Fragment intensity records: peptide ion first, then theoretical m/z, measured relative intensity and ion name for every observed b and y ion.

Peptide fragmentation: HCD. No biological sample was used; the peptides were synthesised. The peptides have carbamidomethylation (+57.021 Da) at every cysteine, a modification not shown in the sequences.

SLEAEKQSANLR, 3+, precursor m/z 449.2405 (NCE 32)
> 175.12 240 y1
> 201.12 480 b2
> 288.20 70 y2
> 330.17 40 b3
> 344.69 10 y6^2+
> 402.25 230 y3
> 408.74 390 y7^2+
> 473.28 330 y4
> 508.78 330 y9^2+
> 560.32 999 y5
> 573.30 689 y10^2+
> 629.84 60 y11^2+
> 688.37 899 y6
> 816.47 270 y7
> 945.51 130 y8
> 1016.55 20 y9

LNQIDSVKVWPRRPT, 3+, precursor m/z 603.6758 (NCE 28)
> 120.07 20 y1
> 217.12 10 y2
> 228.13 240 b2
> 356.19 240 b3
> 406.73 30 y6^2+
> 456.26 10 y7^2+
> 469.28 40 b4
> 520.31 40 y8^2+
> 569.85 30 y9^2+
> 592.33 90 b10^2+
> 613.36 270 y10^2+
> 670.88 999 y11^2+
> 718.90 20 b12^2+
> 727.42 879 y12^2+
> 791.45 809 y13^2+
> 848.47 280 y14^2+

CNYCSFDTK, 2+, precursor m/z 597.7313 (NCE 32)
> 147.11 280 y1
> 248.16 999 y2
> 275.08 769 b2
> 363.19 350 y3
> 379.16 20 y6^2+
> 438.14 519 b3
> 460.69 40 y7^2+
> 510.26 230 y4
> 597.29 809 y5
> 598.17 20 b4
> 757.32 729 y6
> 920.38 769 y7
> 947.30 20 b7
> 1034.42 190 y8

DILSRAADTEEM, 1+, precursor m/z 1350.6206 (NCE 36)
> 229.12 100 b2
> 342.20 80 b3
> 429.23 30 b4
> 585.34 130 b5
> 656.37 30 b6
> 727.41 160 b7
> 766.29 10 y7
> 842.44 999 b8
> 922.39 20 y8
> 943.48 20 b9
> 1009.43 20 y9
> 1072.53 90 b10
> 1122.51 20 y10
> 1201.57 100 b11
> 1235.59 280 y11

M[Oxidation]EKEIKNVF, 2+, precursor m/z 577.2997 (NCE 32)
> 166.09 290 y1
> 265.15 260 y2
> 277.09 210 b2
> 379.20 40 y3
> 388.20 220 b6^2+
> 405.18 110 b3
> 439.26 100 y7^2+
> 445.23 999 b7^2+
> 494.76 619 b8^2+
> 507.29 160 y4
> 534.22 410 b4
> 620.38 60 y5
> 647.31 569 b5
> 749.42 110 y6
> 775.40 370 b6
> 877.51 160 y7
> 889.44 120 b7
> 988.51 40 b8
> 1006.56 40 y8

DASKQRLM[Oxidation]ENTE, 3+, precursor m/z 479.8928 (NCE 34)
> 148.06 999 y1
> 187.07 280 b2
> 249.11 210 y2
> 274.10 50 b3
> 343.68 30 b6^2+
> 400.22 30 b7^2+
> 402.20 10 b4
> 473.74 190 b8^2+
> 530.26 110 b5
> 538.26 310 b9^2+
> 582.79 20 y9^2+
> 595.29 699 b10^2+
> 626.30 20 y10^2+
> 645.81 210 b11^2+
> 686.36 30 b6
> 799.44 20 b7
> 946.48 20 b8

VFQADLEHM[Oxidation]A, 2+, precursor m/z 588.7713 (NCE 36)
> 237.09 240 y2
> 247.14 420 b2
> 374.15 999 y3
> 375.20 150 b3
> 503.19 260 y4
> 539.24 230 y9^2+
> 616.28 250 y5
> 731.30 390 y6
> 802.34 619 y7
> 930.40 160 y8
> 1077.47 60 y9